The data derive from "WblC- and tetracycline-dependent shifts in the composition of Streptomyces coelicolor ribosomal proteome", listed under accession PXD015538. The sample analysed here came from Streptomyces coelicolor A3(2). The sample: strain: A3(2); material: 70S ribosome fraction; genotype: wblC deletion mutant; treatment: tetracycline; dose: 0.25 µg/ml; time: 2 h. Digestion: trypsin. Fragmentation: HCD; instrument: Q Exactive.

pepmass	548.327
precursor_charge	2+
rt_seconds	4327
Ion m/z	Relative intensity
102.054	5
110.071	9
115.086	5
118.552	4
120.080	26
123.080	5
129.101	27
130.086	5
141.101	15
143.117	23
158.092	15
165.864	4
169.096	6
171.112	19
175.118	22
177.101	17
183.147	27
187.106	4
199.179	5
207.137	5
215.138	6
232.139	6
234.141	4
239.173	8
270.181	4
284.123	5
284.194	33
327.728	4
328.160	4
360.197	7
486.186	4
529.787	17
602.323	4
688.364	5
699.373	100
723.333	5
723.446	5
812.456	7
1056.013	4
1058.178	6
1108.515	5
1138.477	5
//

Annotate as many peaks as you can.
immonium E (102.054), a2+ (143.117), y1-NH3+ (158.092), b2+ (171.112), y1+ (175.118), b3+ (284.194), y3+ (360.197), y5+ (602.323), y6+ (699.373), y7+ (812.456)

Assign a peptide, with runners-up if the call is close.
  LGLLPLENAR | 0.99

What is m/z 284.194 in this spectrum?
m/z 284.194 is b3+: the first 3 residues (LGL), charge 1+.

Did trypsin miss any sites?
No site was missed.

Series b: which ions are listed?
b2 and b3.